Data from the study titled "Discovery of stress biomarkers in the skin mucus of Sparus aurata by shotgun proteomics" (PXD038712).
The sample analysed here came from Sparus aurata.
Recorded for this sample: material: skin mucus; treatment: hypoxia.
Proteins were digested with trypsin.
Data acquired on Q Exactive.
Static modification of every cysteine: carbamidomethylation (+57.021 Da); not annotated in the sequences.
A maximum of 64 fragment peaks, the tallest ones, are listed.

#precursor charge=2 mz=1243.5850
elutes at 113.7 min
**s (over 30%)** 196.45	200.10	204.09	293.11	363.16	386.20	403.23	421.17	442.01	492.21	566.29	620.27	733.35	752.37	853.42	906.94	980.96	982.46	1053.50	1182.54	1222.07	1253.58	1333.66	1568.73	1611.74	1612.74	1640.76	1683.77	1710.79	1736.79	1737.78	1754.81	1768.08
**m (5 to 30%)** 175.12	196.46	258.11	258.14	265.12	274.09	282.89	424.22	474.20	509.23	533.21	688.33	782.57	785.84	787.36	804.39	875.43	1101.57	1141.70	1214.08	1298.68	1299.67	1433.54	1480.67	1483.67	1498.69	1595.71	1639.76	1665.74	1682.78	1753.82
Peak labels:
m/z 403.23: y3 +QQK
m/z 566.29: y4 +Y
m/z 752.37: y5 +W
m/z 853.42: y6 +T
m/z 982.46: y7 +E
m/z 1053.50: y8 +A
m/z 1182.54: y9 +E
m/z 1253.58: y10 +A
m/z 1611.74: y13 +NSR(+0.98)
m/z 1682.78: y14 +A
m/z 1753.82: y15 +A
m/z 200.10: b2 +AQ
m/z 363.16: b3 +Y
m/z 492.21: b4 +E
m/z 620.27: b5 +Q
m/z 733.35: b6 +I
m/z 804.39: b7 +A
m/z 875.43: b8 +A
m/z 258.14: y2-NH3
m/z 386.20: y3-NH3
m/z 1480.67: y12-NH3
m/z 1665.74: y14-NH3
m/z 1736.79: y15-NH3
m/z 474.20: b4-H2O
m/z 787.36: b7-NH3
m/z 258.11: EQ internal
m/z 265.12: YE-CO internal
m/z 293.11: YE internal
m/z 421.17: QYE internal
m/z 1612.74: y13 isotope
m/z 1737.78: y15-NH3 isotope
Shortlist:
* AQYEQIAANSR(+0.98)AEAETWYQQK (very strong)
Molecular formula: C108H160N30O38
Calculated mass: 2485.1510 Da
Share of listed intensity explained: 58%
Backbone bonds with an ion: 15 of 20
Protein: Keratin 5 (LOC115584555, A0A671UA90)
Protein's organism: Sparus aurata
Observed mass: 2485.155 Da
Order not fixed by the main ion series: A1-Q2, N9-R11, Q19-K21